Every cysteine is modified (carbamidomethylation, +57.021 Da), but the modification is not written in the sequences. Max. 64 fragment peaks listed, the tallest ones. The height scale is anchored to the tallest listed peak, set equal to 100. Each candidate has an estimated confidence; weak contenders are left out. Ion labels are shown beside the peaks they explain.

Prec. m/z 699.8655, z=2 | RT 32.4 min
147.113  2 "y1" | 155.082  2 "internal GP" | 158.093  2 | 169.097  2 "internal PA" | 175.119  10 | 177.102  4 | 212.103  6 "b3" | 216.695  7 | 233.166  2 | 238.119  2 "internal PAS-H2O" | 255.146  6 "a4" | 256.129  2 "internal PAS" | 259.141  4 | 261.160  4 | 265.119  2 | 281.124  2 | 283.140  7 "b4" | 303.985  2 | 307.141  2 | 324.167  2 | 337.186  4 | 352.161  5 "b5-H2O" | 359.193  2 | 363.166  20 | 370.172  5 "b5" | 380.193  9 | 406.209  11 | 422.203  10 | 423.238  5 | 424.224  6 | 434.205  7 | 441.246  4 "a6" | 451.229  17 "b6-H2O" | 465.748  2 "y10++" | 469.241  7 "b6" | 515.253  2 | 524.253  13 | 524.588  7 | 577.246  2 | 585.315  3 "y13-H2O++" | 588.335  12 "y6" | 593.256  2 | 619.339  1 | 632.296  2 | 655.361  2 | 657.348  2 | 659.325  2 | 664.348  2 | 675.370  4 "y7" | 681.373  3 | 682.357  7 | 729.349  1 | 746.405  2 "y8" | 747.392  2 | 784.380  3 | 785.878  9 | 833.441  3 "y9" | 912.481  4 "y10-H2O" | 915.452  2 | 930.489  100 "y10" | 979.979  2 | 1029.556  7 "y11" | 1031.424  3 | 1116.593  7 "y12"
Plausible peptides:
#1 GGPASVPSASPGTSVK (prob. 99%)
PTMs: none | Monoisotopic mass: 1397.7151 Da | Matched intensity: 53% | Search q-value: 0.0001 | Organism: Bos taurus

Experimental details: The sample under study is from Bos taurus. Experimental condition: material: testes parenchyma. enzyme=trypsin. How were the spectra acquired? On Q Exactive, using HCD.